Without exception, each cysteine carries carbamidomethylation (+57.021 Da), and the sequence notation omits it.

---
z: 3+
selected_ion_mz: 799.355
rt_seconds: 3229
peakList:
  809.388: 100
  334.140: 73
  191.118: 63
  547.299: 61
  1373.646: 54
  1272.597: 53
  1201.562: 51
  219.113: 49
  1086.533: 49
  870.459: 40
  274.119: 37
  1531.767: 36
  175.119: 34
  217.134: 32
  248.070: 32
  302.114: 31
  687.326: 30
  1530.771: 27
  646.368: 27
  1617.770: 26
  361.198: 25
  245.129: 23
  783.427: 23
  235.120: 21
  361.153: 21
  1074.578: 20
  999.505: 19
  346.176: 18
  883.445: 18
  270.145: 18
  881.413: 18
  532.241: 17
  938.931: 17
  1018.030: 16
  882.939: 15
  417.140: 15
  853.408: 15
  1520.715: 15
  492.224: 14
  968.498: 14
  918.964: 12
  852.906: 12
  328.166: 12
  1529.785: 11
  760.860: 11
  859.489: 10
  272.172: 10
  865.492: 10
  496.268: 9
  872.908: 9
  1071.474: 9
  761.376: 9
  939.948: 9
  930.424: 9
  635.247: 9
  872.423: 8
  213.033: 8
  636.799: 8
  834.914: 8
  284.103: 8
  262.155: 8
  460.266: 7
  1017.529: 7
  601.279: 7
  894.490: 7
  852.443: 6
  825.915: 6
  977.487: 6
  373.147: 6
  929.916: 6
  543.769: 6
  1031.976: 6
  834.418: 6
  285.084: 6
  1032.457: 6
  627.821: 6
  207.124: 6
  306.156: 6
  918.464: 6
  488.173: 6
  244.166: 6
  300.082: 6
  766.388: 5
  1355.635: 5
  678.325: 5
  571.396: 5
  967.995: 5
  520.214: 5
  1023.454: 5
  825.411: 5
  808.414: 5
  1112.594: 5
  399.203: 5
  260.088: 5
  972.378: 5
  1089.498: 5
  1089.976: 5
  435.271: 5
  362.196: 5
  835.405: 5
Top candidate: FADWDGSPFTADSESHVSVWR
Reliability: 99%
Other candidates: n/a
Modified residues: none
Chemical formula: C108H146N28O35
Monoisotopic mass: 2395.0505 Da
Share of listed intensity explained: 69%
Cleavages seen: 19 of 20
Taxon: Frankia alni
Measured neutral mass: 2395.043 Da
Annotation:
- y14++, 809.388
- b3, 334.140
- a2, 191.118
- y4, 547.299
- y12, 1373.646
- y11, 1272.597
- y10, 1201.562
- b2, 219.113
- y9, 1086.533
- y7, 870.459
- internal DW-CO, 274.119
- y1, 175.119
- internal PF-CO, 217.134
- internal DW, 302.114
- y12++, 687.326
- y5, 646.368
- y14, 1617.770
- y2, 361.198
- internal PF, 245.129
- y6, 783.427
- y8, 999.505
- internal PFT, 346.176
- y16++, 881.413
- internal PFTAD, 532.241
- y17++, 938.931
- internal DWD, 417.140
- y15++ isotope, 853.408
- y13, 1520.715
- a4, 492.224
- y15++, 852.906
- internal PFT-H2O, 328.166
- y13++, 760.860
- y16-NH3++, 872.908
- y17-H2O++ isotope, 930.424
- b5, 635.247
- y11++, 636.799
- y3, 460.266
- y10++, 601.279
- y7-H2O, 852.443
- y17-H2O++, 929.916
- y9++, 543.769
- y18++, 1031.976
- y12-H2O, 1355.635
- y12-H2O++, 678.325
- b4, 520.214
- y18-NH3++, 1023.454
- internal DGS, 260.088

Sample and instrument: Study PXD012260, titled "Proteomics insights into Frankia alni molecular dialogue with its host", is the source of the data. Organism of origin: Frankia alni ACN14a. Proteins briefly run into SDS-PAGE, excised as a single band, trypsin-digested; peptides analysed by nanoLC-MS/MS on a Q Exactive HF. Conditions of this sample: strain: ACN14a. Proteolysis was carried out with trypsin.